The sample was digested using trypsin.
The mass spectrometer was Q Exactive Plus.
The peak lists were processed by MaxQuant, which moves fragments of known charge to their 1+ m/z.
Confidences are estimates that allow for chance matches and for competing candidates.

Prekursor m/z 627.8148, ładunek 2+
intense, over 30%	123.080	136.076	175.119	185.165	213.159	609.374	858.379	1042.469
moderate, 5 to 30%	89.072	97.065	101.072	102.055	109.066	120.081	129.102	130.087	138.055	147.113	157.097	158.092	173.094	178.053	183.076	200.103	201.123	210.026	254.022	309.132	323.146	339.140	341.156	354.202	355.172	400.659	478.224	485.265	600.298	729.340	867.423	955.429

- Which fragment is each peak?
  101.072 → imm Q
102.055 → imm E
185.165 → a2+
213.159 → b2+
478.224 → y8++
485.265 → y4+
600.298 → y5+
729.340 → y6+
858.379 → y7+
955.429 → y8+
1042.469 → y9+

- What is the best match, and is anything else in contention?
  VISPEEDAQTR[Label:13C(6)15N(4)] (prob. 99%)

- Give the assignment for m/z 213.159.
  Peak m/z 213.159 -> b2+: the first 2 residues (VI), charge 1+.